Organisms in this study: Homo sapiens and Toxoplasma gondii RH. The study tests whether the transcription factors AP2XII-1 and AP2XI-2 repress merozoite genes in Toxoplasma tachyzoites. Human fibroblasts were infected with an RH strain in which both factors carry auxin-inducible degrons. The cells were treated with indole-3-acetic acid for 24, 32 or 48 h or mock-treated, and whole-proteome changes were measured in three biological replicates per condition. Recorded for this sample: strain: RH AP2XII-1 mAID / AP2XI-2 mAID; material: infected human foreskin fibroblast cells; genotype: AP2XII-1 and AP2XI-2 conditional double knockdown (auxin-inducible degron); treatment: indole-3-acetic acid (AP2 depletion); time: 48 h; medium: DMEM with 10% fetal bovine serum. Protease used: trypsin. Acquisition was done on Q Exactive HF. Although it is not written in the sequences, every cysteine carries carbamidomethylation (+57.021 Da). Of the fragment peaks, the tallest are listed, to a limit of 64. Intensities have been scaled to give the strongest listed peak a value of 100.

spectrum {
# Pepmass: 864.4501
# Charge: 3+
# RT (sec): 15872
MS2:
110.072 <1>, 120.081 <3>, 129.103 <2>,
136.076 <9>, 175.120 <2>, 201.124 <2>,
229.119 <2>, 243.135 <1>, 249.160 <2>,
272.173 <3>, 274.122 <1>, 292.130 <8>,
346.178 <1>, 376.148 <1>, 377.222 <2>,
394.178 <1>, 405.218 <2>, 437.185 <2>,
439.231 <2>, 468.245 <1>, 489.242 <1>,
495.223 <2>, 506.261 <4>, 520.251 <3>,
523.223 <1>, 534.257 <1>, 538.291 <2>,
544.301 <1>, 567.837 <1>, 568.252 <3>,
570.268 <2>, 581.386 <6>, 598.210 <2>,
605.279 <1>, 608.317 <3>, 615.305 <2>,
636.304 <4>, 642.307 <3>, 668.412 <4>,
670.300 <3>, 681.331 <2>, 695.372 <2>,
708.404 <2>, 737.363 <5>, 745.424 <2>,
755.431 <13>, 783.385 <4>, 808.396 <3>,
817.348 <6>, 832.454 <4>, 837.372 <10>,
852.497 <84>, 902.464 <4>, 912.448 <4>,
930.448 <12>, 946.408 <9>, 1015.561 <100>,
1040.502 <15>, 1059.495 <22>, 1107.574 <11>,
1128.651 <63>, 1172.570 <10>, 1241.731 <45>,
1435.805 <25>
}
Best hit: GAYLEFFEAQGHLIYPSSPVIPR, probability 99%
Calculated monoisotopic mass: 2590.3220 Da | Precursor error: +2.5 ppm | Explained intensity: 66% | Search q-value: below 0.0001 | Measured neutral mass: 2590.328 Da | Order not shown by the fragments: G1-Y3, F7-Q10, G11-H12, P16-S17, S18-I21
Annotated peaks: Imm-H at 110.072, Imm-F at 120.081, Imm-Y at 136.076, y1 at 175.120, int. LE at 243.135, y2 at 272.173, b3-H2O at 274.122, b3 at 292.130, a4 at 377.222, b4 at 405.218, int. PSSPV at 468.245, int. FFEA at 495.223, a5 at 506.261, b5 at 534.257, y6 at 668.412, b6 at 681.331, y8 at 852.497, y9 at 1015.561, y10 at 1128.651, y11 at 1241.731, y13 at 1435.805